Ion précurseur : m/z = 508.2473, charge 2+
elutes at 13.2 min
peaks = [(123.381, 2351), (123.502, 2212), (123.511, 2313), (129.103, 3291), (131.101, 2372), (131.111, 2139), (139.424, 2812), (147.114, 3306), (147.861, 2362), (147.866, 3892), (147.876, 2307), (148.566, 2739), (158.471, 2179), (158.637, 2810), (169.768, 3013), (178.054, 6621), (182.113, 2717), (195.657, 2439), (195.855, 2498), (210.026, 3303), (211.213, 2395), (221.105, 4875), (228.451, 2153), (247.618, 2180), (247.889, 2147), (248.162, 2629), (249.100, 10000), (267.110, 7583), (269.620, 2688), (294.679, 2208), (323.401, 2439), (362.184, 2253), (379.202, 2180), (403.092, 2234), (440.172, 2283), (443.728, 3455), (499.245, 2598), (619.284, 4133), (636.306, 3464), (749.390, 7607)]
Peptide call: EHIQEMTK, firm
Formula: C42H70N12O15S
Calculated monoisotopic mass: 1014.4804 Da
Intensity explained: 41%
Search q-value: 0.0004
Observed mass: 1014.480 Da
Labelled peaks:
- 129.103: y1-H2O
- 147.114: y1
- 248.162: y2
- 249.100: b2-H2O
- 267.110: b2
- 362.184: b3-H2O
- 379.202: y3
- 443.728: y7²⁺
- 499.245: precursor-H2O²⁺
- 619.284: b5-H2O
- 636.306: y5
- 749.390: y6

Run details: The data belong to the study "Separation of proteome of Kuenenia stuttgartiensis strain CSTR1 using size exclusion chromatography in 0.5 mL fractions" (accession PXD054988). Species of origin: Candidatus Kuenenia stuttgartensis. Sample details: run type: fraction series; strain: CSTR1; material: cell extract; extract: size exclusion fraction F18 (0.5 mL); fraction: F18. The peptides result from digestion with trypsin. Instrument: Orbitrap Fusion, HCD.